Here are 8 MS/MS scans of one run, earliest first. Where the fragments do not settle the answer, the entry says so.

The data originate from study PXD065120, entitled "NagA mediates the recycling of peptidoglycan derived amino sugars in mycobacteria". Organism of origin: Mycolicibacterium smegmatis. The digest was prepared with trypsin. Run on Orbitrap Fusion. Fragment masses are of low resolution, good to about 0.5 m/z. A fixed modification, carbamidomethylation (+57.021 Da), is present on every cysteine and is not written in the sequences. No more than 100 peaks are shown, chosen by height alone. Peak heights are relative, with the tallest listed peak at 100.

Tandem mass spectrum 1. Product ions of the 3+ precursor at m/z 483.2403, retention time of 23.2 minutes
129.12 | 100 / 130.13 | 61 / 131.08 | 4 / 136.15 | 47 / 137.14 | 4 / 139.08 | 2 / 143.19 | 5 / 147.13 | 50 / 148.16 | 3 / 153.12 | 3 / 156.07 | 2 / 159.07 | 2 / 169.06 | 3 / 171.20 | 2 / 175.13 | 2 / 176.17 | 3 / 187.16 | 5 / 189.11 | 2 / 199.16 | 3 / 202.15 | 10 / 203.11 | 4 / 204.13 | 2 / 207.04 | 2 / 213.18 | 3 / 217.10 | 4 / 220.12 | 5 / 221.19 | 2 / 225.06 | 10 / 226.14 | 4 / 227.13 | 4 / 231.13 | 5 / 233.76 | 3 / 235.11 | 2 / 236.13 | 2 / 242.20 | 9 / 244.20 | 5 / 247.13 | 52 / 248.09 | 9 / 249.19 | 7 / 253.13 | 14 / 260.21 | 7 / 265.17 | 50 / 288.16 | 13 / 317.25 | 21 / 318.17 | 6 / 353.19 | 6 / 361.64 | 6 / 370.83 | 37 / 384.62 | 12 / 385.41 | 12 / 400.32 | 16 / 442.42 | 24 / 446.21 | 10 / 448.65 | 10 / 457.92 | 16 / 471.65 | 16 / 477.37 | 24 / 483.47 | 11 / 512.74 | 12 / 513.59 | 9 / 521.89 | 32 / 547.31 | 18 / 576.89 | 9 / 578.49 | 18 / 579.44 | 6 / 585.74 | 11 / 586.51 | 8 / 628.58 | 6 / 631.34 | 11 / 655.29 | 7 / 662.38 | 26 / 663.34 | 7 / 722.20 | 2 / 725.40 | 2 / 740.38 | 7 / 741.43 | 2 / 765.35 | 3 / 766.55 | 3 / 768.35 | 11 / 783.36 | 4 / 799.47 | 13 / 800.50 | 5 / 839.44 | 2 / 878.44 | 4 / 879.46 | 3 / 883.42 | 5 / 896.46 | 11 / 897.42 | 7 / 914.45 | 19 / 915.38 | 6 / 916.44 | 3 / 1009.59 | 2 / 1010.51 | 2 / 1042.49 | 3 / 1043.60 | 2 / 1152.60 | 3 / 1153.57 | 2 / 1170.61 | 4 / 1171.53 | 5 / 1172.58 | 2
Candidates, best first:
1) EYLKDHDTEGLK	0.99
Intensity explained: 56%; Backbone bonds with an ion: 10 of 11; Order taken from the database: E1-Y2
Marked peaks:
y1-H2O 129.12
immonium Y 136.15
y1 147.13
y2-H2O 242.20
y2 260.21
a2 265.17
y3 317.25
b6-H2O++ 384.62
y7++ 400.32
b7-H2O++ 442.42
y4 446.21
y8++ 457.92
precursor-H2O+++ 477.37
y9-H2O++ 512.74
y9++ 521.89
y5 547.31
y10++ 578.49
b10-H2O++ 585.74
b5-H2O 631.34
y6 662.38
y6 isotope 663.34
b6-H2O 768.35
y7 799.47
y7 isotope 800.50
b7-H2O 883.42
y8-H2O 896.46
y8 914.45
y8 isotope 915.38
y9 1042.49
y9 isotope 1043.60
b10-NH3 1171.53
b10-NH3 isotope 1172.58

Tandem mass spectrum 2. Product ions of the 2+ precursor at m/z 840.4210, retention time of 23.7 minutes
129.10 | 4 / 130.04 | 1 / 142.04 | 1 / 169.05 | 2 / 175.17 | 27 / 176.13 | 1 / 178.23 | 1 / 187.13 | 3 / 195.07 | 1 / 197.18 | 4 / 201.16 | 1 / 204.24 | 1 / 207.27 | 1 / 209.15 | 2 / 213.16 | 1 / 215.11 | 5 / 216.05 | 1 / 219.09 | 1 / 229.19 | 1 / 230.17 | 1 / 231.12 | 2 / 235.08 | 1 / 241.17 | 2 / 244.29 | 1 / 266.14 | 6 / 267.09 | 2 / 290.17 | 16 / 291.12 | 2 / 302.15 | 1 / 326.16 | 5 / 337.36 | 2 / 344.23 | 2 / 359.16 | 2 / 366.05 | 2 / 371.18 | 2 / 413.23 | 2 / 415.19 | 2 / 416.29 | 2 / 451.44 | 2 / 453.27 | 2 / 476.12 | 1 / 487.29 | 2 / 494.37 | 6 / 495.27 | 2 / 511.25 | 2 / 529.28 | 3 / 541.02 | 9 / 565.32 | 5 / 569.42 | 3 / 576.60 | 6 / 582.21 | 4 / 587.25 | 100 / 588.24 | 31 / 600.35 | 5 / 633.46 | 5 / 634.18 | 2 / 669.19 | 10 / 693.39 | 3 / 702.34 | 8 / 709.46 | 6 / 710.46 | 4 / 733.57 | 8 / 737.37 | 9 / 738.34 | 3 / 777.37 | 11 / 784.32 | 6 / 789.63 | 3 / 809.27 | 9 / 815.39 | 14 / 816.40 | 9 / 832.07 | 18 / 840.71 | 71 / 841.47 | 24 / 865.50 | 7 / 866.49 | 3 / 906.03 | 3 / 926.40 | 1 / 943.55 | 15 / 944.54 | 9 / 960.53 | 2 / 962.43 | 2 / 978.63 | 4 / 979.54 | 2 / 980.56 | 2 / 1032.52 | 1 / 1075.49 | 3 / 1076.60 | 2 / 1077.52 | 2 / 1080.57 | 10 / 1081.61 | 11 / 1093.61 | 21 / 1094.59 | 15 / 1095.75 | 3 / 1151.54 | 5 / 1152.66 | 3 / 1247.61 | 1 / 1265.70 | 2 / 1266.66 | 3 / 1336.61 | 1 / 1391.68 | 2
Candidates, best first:
1) LTEANAHKLDPAEDR	0.99
Intensity explained: 58%; Backbone bonds with an ion: 11 of 14; Order taken from the database: L1-T2, P11-E13
Marked peaks:
y1 175.17
a2 187.13
b2-H2O 197.18
b2 215.11
y2 290.17
b3-H2O 326.16
b5 529.28
y9++ 541.02
b6-H2O 582.21
y5 587.25
y5 isotope 588.24
b6 600.35
y11++ 633.46
y12++ 669.19
y6 702.34
a7 709.46
y13++ 733.57
b7 737.37
b7 isotope 738.34
y7 815.39
y7 isotope 816.40
b8 865.50
b8 isotope 866.49
y8 943.55
y8 isotope 944.54
b9 978.63
b9 isotope 979.54
b10-H2O 1075.49
y9 1080.57
b10 1093.61
b10 isotope 1094.59
y10 1151.54
y10 isotope 1152.66

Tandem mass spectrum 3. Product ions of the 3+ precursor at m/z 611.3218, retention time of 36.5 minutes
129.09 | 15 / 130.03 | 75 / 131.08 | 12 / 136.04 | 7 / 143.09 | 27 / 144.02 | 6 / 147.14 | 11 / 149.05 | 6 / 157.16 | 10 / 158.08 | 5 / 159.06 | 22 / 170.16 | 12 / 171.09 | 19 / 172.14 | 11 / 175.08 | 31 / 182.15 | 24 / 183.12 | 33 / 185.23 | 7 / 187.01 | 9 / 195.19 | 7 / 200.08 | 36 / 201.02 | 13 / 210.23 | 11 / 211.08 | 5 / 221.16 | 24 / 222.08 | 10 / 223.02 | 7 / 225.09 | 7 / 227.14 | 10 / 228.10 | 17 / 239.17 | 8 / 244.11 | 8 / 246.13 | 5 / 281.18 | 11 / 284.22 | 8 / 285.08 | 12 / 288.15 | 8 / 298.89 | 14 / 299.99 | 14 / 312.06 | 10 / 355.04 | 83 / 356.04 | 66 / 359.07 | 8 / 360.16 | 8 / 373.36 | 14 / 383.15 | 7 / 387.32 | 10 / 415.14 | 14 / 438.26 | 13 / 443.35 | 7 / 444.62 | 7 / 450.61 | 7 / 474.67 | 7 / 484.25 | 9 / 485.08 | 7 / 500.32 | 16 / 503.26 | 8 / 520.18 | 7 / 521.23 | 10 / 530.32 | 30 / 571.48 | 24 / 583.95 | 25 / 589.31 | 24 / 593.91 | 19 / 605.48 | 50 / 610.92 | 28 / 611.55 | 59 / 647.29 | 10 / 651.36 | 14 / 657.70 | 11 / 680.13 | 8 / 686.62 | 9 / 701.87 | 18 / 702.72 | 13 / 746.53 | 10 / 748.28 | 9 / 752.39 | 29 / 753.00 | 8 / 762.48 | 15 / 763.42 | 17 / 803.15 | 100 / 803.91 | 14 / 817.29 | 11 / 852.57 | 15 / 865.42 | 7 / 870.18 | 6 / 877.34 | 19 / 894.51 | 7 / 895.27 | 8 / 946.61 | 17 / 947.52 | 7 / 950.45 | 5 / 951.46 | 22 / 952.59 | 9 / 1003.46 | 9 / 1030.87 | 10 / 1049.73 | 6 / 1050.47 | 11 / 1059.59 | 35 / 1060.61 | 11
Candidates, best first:
1) QVTTTDRDESQALVLR	0.99
Intensity explained: 24%; Backbone bonds with an ion: 11 of 15; Order taken from the database: R7-Q11
Marked peaks:
y1-H2O 157.16
y1 175.08
a2 200.08
b2 228.10
y2 288.15
y3 387.32
y4 500.32
y5 571.48
y10++ 593.91
precursor-H2O+++ 605.48
y11++ 651.36
y12++ 701.87
y13++ 752.39
y14++ 803.15
y15++ 852.57

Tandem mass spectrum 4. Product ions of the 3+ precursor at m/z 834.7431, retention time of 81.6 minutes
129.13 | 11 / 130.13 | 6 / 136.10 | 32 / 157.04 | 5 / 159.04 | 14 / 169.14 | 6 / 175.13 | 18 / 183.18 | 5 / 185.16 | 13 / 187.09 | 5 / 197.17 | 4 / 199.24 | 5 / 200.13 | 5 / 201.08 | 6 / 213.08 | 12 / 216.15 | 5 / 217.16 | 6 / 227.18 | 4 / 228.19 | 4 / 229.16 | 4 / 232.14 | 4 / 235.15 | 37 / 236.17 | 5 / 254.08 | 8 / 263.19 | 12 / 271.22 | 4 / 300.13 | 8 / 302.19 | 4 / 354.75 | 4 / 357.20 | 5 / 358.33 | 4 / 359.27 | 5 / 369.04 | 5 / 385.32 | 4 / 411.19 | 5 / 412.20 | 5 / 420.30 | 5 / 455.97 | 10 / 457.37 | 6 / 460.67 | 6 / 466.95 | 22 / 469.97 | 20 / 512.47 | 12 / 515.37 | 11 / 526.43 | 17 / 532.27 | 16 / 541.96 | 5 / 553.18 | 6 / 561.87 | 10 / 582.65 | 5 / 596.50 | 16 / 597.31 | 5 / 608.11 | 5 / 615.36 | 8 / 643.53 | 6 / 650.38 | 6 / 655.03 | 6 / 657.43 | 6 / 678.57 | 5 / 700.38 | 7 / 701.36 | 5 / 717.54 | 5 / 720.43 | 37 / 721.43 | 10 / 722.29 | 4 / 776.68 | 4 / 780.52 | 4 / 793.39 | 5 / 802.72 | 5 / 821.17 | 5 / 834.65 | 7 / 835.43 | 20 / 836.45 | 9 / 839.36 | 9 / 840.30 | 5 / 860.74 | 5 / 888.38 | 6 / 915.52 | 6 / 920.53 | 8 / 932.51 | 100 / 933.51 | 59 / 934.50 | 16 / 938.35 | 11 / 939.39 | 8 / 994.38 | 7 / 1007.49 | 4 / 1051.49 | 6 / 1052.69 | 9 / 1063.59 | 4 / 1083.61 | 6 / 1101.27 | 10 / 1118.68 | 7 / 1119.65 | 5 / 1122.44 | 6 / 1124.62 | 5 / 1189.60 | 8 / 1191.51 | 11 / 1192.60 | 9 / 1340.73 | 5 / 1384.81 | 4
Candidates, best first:
1) VYPDEDHSGTVLASVPDSTPFLR	0.90
Intensity explained: 43%; Backbone bonds with an ion: 8 of 22; Order taken from the database: V1-Y2, P3-S8, G9-L12, S14-V15, P16-D17, S18-T19, P20-L22
Marked peaks:
immonium Y 136.10
y1 175.13
a2 235.15
b2 263.19
y2-NH3 271.22
y8++ 466.95
y4-NH3 515.37
y4 532.27
y5-H2O 615.36
b12++ 657.43
y6 720.43
y6 isotope 721.43
y15++ 780.52
b7-NH3 839.36
b7-NH3 isotope 840.30
y8 932.51
y8 isotope 933.51
y10 1118.68
y10 isotope 1119.65
y11 1189.60

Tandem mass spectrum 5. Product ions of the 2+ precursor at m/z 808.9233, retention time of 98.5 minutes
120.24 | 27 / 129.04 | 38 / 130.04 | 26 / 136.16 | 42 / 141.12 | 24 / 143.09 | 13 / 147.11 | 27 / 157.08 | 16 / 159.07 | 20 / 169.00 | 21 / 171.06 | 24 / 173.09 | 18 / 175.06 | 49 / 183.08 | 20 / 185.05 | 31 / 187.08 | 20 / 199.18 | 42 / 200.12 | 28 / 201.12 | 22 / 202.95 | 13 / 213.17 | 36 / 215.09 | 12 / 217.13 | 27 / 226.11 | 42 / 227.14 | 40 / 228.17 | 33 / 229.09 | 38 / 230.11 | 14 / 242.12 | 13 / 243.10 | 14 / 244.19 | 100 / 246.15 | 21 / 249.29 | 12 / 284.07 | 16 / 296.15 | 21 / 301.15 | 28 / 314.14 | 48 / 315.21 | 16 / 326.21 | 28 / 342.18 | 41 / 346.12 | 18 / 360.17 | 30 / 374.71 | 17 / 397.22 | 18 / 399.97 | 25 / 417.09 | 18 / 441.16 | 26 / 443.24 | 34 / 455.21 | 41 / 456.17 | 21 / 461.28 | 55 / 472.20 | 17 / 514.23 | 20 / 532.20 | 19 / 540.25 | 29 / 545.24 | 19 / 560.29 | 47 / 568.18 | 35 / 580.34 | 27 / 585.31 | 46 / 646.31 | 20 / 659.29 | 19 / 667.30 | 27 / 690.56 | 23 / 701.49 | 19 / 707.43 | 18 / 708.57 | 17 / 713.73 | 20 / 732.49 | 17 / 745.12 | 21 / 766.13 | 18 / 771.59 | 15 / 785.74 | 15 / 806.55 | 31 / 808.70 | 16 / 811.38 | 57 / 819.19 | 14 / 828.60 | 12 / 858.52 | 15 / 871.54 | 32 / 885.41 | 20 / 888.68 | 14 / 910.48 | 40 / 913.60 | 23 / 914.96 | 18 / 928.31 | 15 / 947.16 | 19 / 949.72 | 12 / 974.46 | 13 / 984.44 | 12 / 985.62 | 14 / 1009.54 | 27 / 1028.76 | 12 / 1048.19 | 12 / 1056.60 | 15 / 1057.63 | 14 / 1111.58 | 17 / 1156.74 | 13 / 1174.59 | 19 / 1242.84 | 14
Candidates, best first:
1) FPDTFVVPEPMIPK	0.99
Intensity explained: 28%; Backbone bonds with an ion: 8 of 13; Order taken from the database: F1-D3, P8-E9, P10-I12
Marked peaks:
y1-H2O 129.04
y1 147.11
a2 217.13
y2-H2O 226.11
y2 244.19
b3-H2O 342.18
b3 360.17
b4-H2O 443.24
b4 461.28
a5 580.34
y5 585.31
b6 707.43
b7 806.55
y7 811.38
b8-H2O 885.41
y8 910.48
y9 1009.54
b10-H2O 1111.58
y10 1156.74

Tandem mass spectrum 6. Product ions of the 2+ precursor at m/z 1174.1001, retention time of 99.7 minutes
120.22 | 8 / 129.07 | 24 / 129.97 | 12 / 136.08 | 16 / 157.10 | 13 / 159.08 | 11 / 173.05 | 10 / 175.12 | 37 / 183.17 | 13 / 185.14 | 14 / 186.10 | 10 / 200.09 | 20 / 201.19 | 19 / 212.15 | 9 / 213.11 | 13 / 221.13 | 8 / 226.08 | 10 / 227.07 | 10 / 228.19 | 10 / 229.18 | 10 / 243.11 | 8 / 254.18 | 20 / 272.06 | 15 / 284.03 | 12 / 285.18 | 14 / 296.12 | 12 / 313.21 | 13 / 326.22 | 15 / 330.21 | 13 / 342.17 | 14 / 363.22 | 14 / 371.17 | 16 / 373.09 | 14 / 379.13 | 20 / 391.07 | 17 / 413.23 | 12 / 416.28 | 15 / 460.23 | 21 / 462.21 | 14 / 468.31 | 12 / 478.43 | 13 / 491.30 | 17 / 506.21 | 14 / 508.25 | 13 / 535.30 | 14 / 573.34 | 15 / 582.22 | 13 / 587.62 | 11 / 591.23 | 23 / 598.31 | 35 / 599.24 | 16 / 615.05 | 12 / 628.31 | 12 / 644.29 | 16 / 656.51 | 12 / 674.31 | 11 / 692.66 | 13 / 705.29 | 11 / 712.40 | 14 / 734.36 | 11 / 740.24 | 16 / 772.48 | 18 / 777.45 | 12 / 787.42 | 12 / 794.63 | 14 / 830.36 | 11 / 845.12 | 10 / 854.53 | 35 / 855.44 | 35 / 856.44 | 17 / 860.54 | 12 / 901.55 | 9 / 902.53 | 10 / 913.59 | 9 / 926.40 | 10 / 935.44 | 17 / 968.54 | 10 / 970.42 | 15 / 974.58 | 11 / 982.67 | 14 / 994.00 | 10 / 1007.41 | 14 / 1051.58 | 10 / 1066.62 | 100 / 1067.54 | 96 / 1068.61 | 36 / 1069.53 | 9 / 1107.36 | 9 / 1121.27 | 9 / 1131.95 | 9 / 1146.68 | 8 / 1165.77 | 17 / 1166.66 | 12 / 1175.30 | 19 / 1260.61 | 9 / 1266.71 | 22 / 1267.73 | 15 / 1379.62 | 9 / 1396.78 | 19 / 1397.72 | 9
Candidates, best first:
1) ISAYGVFDVETVPDAANPNVLR	0.90
Intensity explained: 26%; Backbone bonds with an ion: 9 of 21; Order taken from the database: I1-S2, Y4-V6, F7-E10, T11-V12, P13-D14, P18-L21
Marked peaks:
immonium F 120.22
immonium Y 136.08
y1-H2O 157.10
y1 175.12
b2-H2O 183.17
b2 201.19
b3-H2O 254.18
b3 272.06
b6-H2O 573.34
b6 591.23
y5 598.31
y5 isotope 599.24
y6 712.40
y8 854.53
y10 1066.62
y12 1266.71
y12 isotope 1267.73

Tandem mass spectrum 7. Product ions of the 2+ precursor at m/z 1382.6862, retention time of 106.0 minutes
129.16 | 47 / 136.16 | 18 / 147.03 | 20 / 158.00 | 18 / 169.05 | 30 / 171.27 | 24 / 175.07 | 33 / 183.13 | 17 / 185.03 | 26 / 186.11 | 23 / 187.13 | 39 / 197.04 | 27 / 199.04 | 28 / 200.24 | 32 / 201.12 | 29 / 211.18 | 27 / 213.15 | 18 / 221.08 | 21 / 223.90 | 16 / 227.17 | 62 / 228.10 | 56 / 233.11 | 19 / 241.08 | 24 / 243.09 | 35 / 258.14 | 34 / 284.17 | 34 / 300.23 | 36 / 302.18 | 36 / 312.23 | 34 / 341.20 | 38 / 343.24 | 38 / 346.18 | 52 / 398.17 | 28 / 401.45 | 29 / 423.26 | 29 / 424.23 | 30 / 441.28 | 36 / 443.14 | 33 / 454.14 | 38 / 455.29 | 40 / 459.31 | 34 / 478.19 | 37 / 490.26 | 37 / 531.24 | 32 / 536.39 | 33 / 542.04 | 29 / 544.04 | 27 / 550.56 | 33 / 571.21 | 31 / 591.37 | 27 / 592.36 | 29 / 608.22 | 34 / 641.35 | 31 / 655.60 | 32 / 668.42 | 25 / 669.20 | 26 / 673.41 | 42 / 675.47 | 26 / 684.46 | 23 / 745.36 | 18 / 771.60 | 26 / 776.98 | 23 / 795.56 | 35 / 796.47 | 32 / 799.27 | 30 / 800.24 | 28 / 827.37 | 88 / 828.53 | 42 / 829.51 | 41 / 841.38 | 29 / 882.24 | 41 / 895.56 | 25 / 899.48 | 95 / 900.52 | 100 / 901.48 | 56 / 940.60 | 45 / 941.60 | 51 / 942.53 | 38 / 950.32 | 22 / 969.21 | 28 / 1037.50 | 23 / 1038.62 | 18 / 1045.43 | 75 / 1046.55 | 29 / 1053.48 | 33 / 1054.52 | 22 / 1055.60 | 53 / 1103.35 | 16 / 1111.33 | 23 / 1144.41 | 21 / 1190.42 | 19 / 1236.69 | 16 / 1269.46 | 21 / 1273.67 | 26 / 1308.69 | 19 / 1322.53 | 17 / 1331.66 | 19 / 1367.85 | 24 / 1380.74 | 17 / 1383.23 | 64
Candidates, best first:
1) YSFTTVEPGVSQTGSAPFIAMTVFAR	0.55
2) VQNLDVGDYIFQVEVPTEEVTEIK	0.10
Marked peaks (first sequence):
y1-NH3 158.00
y1 175.07
b2-H2O 233.11
b3 398.17
y13++ 684.46
y7 795.56
y19++ 969.21
y9-H2O 1037.50
y9-H2O isotope 1038.62
y9 1055.60
y13 1367.85

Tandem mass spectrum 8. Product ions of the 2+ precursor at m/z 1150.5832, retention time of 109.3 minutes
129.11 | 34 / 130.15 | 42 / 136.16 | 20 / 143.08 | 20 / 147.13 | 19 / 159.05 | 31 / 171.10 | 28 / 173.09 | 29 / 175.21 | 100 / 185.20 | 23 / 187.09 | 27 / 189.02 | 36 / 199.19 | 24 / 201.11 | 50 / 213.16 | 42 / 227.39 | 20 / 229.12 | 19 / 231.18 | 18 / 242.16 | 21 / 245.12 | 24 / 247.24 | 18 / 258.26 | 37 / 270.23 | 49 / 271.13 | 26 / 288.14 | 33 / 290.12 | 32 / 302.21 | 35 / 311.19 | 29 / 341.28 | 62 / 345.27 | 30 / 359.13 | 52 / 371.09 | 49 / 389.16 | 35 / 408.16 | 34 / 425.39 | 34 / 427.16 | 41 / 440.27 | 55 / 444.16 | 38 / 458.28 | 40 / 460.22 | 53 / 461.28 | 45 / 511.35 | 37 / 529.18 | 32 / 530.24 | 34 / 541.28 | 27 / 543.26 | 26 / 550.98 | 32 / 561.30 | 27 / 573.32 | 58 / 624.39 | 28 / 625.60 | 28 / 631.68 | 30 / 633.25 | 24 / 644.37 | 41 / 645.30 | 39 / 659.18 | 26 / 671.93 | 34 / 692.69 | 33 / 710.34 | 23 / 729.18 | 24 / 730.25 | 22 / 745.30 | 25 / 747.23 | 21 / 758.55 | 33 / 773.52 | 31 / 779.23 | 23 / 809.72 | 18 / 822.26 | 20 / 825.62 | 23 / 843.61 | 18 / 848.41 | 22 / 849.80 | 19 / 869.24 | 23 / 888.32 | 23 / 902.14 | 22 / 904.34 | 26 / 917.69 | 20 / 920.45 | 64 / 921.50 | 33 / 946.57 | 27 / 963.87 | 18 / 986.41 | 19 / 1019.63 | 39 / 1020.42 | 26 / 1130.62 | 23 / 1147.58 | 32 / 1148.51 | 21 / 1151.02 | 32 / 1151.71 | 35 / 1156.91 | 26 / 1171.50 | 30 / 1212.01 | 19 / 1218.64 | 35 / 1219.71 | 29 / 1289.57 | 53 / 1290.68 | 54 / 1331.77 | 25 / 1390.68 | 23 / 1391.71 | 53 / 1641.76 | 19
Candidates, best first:
1) MGISTVASYTAAQVFEAIGLDR	0.98
Intensity explained: 31%; Backbone bonds with an ion: 16 of 21; Order taken from the database: M1-G2, T5-S8, G19-L20
Marked peaks:
immonium Y 136.16
b2-H2O 171.10
y1 175.21
b2 189.02
y2 290.12
b3 302.21
b4-H2O 371.09
b4 389.16
y4 460.22
a6 561.30
y5 573.32
y6 644.37
b8 747.23
y7 773.52
y8 920.45
y8 isotope 921.50
y9 1019.63
y10-NH3 1130.62
y10 1147.58
y10 isotope 1148.51
y11 1218.64
y11 isotope 1219.71
y12 1289.57
y12 isotope 1290.68
y13 1390.68